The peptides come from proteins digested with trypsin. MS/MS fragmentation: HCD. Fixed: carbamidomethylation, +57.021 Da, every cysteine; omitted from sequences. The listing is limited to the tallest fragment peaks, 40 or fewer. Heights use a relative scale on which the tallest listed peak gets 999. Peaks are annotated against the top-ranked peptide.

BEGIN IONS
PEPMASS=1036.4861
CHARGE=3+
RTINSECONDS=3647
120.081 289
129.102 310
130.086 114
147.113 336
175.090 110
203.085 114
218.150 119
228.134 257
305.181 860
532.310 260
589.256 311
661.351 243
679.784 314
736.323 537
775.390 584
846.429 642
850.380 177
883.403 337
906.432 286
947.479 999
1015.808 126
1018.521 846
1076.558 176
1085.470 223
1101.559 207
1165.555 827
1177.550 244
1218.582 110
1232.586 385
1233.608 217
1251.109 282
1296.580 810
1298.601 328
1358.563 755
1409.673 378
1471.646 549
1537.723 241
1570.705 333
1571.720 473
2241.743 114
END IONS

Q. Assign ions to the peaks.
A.
- 147.113: y1
- 218.150: y2
- 305.181: y3
- 532.310: y5
- 661.351: y6
- 775.390: y7
- 846.429: y8
- 947.479: y9
- 1018.521: y10
- 1165.555: y11
- 1296.580: y12
- 1409.673: y13
- 1537.723: y14
- 589.256: b5
- 736.323: b6
- 883.403: b7
- 1085.470: b9
- 1358.563: b12
- 679.784: b12²⁺
- 1471.646: b13
- 1570.705: b14
- 906.432: b16²⁺
- 129.102: y1-H2O
- 130.086: y1-NH3
- 1101.559: y11-CH4SO
- 1232.586: y12-CH4SO
- 1177.550: y22-H2O²⁺
- 1251.109: y23-H2O²⁺
- 175.090: internal AM-CO
- 203.085: internal AM
- 228.134: internal VQ
- 120.081: imm. F
- 1571.720: b14 iso1

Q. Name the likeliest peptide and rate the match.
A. KAMEEFFSDSGELVQIMM[Oxidation]ATANENLSAK [0.98]

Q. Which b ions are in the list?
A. b5, b6, b7, b9, b12, b13, b14 and b16.

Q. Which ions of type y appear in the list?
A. y1, y2, y3, y5, y6, y7, y8, y9, y10, y11, y12, y13 and y14.